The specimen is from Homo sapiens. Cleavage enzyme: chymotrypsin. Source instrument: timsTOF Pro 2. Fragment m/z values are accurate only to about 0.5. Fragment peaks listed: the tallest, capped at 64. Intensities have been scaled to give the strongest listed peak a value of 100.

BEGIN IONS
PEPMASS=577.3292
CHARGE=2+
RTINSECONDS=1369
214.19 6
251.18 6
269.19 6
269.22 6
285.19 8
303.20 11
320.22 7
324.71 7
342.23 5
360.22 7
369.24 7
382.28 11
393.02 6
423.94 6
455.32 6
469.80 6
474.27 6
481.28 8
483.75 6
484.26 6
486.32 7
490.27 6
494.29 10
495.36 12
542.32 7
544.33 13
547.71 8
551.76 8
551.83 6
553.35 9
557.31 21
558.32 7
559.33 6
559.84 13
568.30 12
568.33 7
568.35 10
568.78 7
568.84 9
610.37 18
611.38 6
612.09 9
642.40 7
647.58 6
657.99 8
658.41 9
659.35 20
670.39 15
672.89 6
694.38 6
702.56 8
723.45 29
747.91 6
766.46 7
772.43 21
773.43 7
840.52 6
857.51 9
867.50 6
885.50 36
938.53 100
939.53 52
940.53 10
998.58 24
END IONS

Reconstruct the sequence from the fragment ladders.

A precursor at m/z 577.3292 with charge 2+ means a neutral mass of 1152.644 Da.

y series, read from the C-terminus, beginning at water plus a proton (19.018):
y2 269.22: +250.20 = perhaps H + L/I, or S + Y (order unknown)
y3 382.28: +113.06 = L/I
y4 495.36: +113.08 = L/I
y5 610.37: +115.01 = D
y6 723.45: +113.08 = L/I
y8 938.53: +215.08 = perhaps K/Q + S, or N + T (order unknown)
Last y ion to MH+: 215.12 = perhaps K/Q + S, or N + T (order unknown)

Series: b; read from: N-terminus; start: a proton (1.007):
b? 303.20: +302.19 = unidentified residues
b? 544.33: +241.13 = perhaps K/Q + L/I (order unknown)
b? 659.35: +115.02 = D
b? 772.43: +113.08 = L/I
b? 885.50: +113.07 = L/I
b? 998.58: +113.08 = L/I
Going from the last b ion to the whole peptide (MH+ minus water): 137.06 = H

From b 303.20, y 938.53 and the neutral mass: 87.07 = S
From b 303.20, y 723.45 and the neutral mass: 128.01 = K/Q

These singly charged ions give only part of the sequence: {215.12}S(K/Q)LDLLLH. L is written for L/I.

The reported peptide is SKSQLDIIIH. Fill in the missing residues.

215.12 = SK (calculated 215.127)
Whole peptide: calculated 1152.650 Da, measured 1152.644.

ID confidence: high
Interpreted peaks: {"y2-H2O": 251.18, "y2": 269.22, "b3-H2O": 285.19, "b3": 303.20, "y3": 382.28, "y8++": 469.80, "y4": 495.36, "b5": 544.33, "precursor-H2O++": 568.30, "y5": 610.37, "y5 13C": 611.38, "b6-NH3": 642.40, "b6": 659.35, "y6": 723.45, "b7": 772.43, "b7 13C": 773.43, "a8": 857.51, "b8-H2O": 867.50, "b8": 885.50, "y8": 938.53, "y8 13C": 939.53, "b9": 998.58}